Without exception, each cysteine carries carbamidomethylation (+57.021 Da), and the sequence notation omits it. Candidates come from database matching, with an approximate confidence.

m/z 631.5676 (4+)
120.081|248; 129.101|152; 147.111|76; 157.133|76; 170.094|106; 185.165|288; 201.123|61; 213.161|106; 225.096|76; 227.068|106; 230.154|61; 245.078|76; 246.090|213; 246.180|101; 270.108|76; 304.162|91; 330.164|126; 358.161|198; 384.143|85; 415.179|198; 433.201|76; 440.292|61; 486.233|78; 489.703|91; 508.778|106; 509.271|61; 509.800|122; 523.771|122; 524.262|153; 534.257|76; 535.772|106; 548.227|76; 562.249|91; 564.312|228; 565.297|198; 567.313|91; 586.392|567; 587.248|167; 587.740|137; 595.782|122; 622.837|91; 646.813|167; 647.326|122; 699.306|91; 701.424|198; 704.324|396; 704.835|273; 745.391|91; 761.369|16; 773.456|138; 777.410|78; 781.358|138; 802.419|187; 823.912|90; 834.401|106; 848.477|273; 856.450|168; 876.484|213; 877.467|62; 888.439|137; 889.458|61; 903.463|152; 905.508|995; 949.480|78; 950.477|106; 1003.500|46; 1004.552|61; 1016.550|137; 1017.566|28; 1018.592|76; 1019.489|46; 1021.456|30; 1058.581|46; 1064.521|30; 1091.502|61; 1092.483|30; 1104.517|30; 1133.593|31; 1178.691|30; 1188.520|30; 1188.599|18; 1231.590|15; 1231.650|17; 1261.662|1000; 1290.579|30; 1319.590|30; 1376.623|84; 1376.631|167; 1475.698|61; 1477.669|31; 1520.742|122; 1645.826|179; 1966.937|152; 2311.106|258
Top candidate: VLSEKGGANFLDYGSIDRAPEER 0.90
PTMs: none
Molecular formula: C109H171N31O38
Calculated mass: 2522.2401 Da
Precursor error: +0.5 ppm
Share of listed intensity explained: 18%
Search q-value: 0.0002
Fragment annotation: 304.162 [y2] | 433.201 [y3] | 646.813 [y11++] | 704.324 [y12++] | 1520.742 [y13] | 834.401 [y14++] | 1966.937 [y18] | 2311.106 [y21] | 213.161 [b2] | 856.450 [b9] | 1231.650 [b12] | 761.369 [b15-NH3++] | 185.165 [a2] | 120.081 [Imm-F]

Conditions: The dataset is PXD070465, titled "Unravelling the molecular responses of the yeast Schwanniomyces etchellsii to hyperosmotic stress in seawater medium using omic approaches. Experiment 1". Sample conditions: organism: Schwanniomyces etchellsii; strain: CECT 11406; material: yeast cells. Digestion of the proteins employed trypsin. Mass spectrometer used: TripleTOF 6600+.